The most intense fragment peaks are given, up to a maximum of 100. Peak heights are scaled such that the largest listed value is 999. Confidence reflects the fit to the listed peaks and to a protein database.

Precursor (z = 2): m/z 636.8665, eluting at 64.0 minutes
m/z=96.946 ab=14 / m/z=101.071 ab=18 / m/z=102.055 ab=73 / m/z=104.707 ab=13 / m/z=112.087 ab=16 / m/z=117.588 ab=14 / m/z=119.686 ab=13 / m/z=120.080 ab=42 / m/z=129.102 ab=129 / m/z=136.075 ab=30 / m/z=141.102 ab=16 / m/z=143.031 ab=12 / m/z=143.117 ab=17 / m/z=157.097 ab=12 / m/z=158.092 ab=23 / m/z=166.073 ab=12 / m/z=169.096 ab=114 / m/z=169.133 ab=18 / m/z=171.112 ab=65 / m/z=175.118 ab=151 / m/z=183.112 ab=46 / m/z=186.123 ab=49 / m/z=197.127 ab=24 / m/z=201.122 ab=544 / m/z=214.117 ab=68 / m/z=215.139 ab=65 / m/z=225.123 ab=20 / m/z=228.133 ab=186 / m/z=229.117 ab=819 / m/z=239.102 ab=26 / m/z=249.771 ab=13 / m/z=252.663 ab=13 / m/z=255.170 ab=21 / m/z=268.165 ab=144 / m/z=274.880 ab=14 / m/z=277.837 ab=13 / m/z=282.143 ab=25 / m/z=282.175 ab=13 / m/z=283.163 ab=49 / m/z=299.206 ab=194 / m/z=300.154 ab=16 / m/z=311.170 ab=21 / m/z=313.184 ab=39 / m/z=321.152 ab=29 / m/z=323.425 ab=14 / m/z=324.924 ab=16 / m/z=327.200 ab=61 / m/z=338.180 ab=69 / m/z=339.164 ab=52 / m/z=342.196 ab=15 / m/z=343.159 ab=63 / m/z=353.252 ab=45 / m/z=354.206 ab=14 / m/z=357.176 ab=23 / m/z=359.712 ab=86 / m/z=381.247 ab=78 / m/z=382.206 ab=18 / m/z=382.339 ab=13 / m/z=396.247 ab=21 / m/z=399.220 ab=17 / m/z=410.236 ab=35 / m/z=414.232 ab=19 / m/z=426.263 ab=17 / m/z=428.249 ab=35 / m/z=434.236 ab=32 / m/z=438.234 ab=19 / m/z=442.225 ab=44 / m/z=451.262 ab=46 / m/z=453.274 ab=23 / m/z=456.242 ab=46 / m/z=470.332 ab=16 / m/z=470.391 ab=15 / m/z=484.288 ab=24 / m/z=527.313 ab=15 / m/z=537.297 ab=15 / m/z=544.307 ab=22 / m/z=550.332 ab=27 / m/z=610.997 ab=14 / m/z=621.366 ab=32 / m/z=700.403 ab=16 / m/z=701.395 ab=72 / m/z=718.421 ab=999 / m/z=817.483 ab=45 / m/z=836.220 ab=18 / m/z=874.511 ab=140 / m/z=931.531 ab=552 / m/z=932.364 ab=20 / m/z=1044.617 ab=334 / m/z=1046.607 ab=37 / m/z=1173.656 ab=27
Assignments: y1 +R at 175.118, y2 +Y at 338.180, y3 +I at 451.262, y4 +V at 550.332, y5 +A at 621.366, y6 +P at 718.421, y6^2+ at 359.712, y7 +V at 817.483, y8 +G at 874.511, y9 +G at 931.531, y10 +I at 1044.617, y11 +E at 1173.656, b2 +VE at 229.117, b3 +I at 342.196, b4 +G at 399.220, b5 +G at 456.242, y1-NH3 at 158.092, y2-NH3 at 321.152, y3-NH3 at 434.236, y6-NH3 at 701.395, b5-H2O at 438.234, b6-H2O at 537.297, a2 at 201.122, a5 at 428.249, internal GV-CO at 129.102, internal PA-CO at 141.102, internal IG-CO at 143.117, internal GV at 157.097, internal PA at 169.096, internal VP-CO at 169.133, internal IG at 171.112, internal VP at 197.127, internal GGV at 214.117, internal IGG at 228.133, internal VPA at 268.165, internal EIG-H2O at 282.143, internal EIG at 300.154, internal GGVP at 311.170, internal IGGV at 327.200, internal EIGG at 357.176, internal PAVI at 381.247, internal PAVIY at 544.307, immonium E at 102.055, immonium R-NH3 at 112.087, immonium Y at 136.075
Putative peptide: VEIGGVPAVIYR (prob. 0.99)
Mods: none
Error: -4.2 ppm
Share of listed intensity explained: 81%
Bond coverage: 11 of 11
Measured neutral mass: 1271.718 Da
Residues whose order the peaks leave open: none

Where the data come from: The origin of the sample is Nitrospira moscoviensis. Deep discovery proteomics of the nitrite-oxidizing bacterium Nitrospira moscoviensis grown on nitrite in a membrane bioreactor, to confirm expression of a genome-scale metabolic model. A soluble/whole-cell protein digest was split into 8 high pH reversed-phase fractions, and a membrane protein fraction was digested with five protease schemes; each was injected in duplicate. Conditions of this sample: run type: fraction series; strain: M-1; genome: NZ_CP011801.1; material: cells; medium: NOB mineral salts medium with nitrite; setting: membrane bioreactor, steady state; extract: soluble protein fraction, high pH reversed-phase fractionated; fraction: high pH fraction 5. The proteins were cleaved with trypsin. Instrument of acquisition: Q Exactive.